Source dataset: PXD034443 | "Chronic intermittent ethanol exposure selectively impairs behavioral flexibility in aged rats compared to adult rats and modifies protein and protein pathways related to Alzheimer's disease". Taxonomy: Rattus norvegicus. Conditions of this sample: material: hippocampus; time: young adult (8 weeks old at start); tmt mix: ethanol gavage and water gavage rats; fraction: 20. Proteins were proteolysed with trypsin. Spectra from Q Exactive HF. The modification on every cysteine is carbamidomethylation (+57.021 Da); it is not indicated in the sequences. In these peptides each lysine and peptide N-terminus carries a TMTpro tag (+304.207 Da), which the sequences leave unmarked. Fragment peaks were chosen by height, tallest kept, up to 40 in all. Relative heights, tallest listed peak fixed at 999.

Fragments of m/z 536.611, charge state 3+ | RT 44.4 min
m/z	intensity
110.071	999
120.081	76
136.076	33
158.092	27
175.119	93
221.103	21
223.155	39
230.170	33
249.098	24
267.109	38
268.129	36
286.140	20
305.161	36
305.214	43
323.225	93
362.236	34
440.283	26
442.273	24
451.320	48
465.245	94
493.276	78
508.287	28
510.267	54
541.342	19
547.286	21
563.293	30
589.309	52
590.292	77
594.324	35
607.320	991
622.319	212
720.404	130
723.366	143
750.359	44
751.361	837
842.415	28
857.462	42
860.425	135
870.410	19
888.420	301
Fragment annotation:
175.119	y1
510.267	y4
607.320	y5
720.404	y6
857.462	y7
362.236	b1
493.276	b2
622.319	b3
751.361	b4
888.420	b5
158.092	y1-NH3
305.161	y2-NH3
589.309	y5-H2O
590.292	y5-NH3
870.410	b5-H2O
594.324	a3
723.366	a4
860.425	a5
249.098	int EH-H2O
267.109	int EH
268.129	int PST-H2O
286.140	int PST
110.071	Imm-H
120.081	Imm-F
305.214	tag ion
Peptide: GMEEHIPSTFR (0.99)
Modifications: only the fixed ones
Monoisotopic mass: 1606.8098 Da
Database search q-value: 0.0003
Protein match: N-acetyltransferase 8F1 (Nat8f1, Q9QXT4)
Position in protein: 24-34
Organism: Rattus norvegicus
Precursor neutral mass: 1606.811 Da